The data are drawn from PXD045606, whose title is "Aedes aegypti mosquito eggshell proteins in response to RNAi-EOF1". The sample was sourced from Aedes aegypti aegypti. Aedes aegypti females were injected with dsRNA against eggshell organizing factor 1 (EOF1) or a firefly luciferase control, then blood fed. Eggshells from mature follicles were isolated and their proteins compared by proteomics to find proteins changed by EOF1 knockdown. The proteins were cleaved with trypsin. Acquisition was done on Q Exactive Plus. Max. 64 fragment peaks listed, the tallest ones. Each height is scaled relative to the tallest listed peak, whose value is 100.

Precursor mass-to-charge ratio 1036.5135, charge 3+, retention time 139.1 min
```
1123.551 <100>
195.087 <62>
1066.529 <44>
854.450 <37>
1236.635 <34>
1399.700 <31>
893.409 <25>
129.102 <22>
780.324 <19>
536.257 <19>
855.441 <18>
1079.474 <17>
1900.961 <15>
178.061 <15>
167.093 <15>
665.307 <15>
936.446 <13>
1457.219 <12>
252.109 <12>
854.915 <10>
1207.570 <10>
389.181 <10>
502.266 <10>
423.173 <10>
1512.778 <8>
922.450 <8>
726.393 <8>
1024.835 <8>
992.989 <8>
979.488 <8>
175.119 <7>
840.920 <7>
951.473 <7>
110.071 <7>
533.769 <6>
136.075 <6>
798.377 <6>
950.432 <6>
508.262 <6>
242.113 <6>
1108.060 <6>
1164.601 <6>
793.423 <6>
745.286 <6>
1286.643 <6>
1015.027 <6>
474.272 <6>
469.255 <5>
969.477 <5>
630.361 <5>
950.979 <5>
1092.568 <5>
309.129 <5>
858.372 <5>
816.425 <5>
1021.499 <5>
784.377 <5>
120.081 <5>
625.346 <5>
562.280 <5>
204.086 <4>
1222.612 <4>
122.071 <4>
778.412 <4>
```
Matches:
1) GHGGNIEDIGEKPGSFIYIGPDGATGVFFR	almost certain
PTMs: none; Monoisotopic mass: 3106.5148 Da; Explained intensity: 80%; Backbone bonds with an ion: 21 of 29; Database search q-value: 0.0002; Protein match: AAEL007096-PA (AaeL_AAEL007096, A0A1S4FFM5); Position in protein: 267-296; Precursor neutral mass: 3106.519 Da; Stretches of unproven order: G1-H2, E7-D8, P13-F16, G23-A24, G26-V27
What each peak is: 175.119 = y1 +R, 469.255 = y3 +FF, 625.346 = y5 +GV, 726.393 = y6 +T, 854.450 = y8 +GA, 969.477 = y9 +D, 1066.529 = y10 +P, 533.769 = y10(2+), 1123.551 = y11 +G, 562.280 = y11(2+), 1236.635 = y12 +I, 1399.700 = y13 +Y, 1512.778 = y14 +I, 1900.961 = y18, 950.979 = y18(2+), 1015.027 = y19(2+) +K, 1108.060 = y21(2+) +GE, 1164.601 = y22(2+) +I, 1286.643 = y24(2+) +ED, 1457.219 = y28(2+), 195.087 = b2 +GH, 252.109 = b3 +G, 309.129 = b4 +G, 423.173 = b5 +N, 536.257 = b6 +I, 780.324 = b8 +ED, 893.409 = b9 +I, 950.432 = b10 +G, 1079.474 = b11 +E, 1207.570 = b12 +K, 798.377 = b16(2+), 854.915 = b17(2+) +I, 936.446 = b18(2+) +Y, 992.989 = b19(2+) +I, 1021.499 = b20(2+) +G, 951.473 = y9-H2O, 167.093 = a2, 508.262 = a6, 242.113 = PGS internal, 389.181 = PGSF internal, 502.266 = PGSFI internal, 110.071 = imm H, 120.081 = imm F, 136.075 = imm Y